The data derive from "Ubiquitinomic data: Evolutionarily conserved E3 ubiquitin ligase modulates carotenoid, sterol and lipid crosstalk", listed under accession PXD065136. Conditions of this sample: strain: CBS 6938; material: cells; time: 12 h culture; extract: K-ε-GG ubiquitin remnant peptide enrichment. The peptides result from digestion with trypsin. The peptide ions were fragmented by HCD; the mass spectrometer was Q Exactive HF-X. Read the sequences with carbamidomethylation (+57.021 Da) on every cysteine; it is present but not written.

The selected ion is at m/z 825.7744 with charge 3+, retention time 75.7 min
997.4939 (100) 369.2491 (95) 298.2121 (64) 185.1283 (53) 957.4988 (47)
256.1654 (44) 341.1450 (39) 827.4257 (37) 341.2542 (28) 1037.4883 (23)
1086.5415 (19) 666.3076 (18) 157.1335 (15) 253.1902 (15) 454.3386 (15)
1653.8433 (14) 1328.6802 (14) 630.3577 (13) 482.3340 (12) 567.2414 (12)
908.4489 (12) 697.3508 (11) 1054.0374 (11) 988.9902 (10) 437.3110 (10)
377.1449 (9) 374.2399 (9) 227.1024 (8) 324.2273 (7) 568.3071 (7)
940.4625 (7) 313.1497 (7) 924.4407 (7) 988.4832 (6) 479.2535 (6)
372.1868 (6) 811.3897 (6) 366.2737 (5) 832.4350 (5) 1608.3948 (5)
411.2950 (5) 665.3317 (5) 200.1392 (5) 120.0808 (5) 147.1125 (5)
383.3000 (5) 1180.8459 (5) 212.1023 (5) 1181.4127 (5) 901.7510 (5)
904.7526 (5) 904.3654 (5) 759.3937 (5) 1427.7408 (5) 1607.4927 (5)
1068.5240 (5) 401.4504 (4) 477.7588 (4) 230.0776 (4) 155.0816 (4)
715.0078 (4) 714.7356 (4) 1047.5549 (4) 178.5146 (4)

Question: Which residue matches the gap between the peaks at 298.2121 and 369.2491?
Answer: The interval measures 71.0370 and matches alanine (A), residue mass 71.0371.

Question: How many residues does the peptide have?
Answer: The peptide is 23 residues long.

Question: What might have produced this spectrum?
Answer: IALALPGGEPEVK[GG]EPTEGAQNIK
Confidence: 99%
Next best: none close

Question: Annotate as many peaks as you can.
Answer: 147.11 y1, 374.24 y3, 630.36 y6, 759.39 y7, 957.50 y9, 479.25 y9(2+), 1086.54 y10, 1328.68 y11, 1427.74 y12, 1653.84 y14, 827.43 y14(2+), 997.49 y18(2+), 1054.04 y19(2+), 185.13 b2, 298.21 b3, 369.25 b4, 482.33 b5, 1068.52 y10-H2O, 988.48 y18-H2O(2+), 988.99 y18-NH3(2+), 157.13 a2, 341.25 a4, 454.34 a5, 155.08 internal-PG, 212.10 internal-PGG, 227.10 internal-EP, 256.17 internal-ALA, 341.15 internal-PGGE, 372.19 internal-K[GG]E, 567.24 internal-PGGEPE, 568.31 internal-PEVK[GG], 697.35 internal-PEVK[GG]E

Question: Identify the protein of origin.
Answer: Gtp binding protein (A0A0F7SH58), residues 188 to 210.

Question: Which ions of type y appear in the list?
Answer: y1, y3, y6, y7, y9, y10, y11, y12, y14, y18 and y19.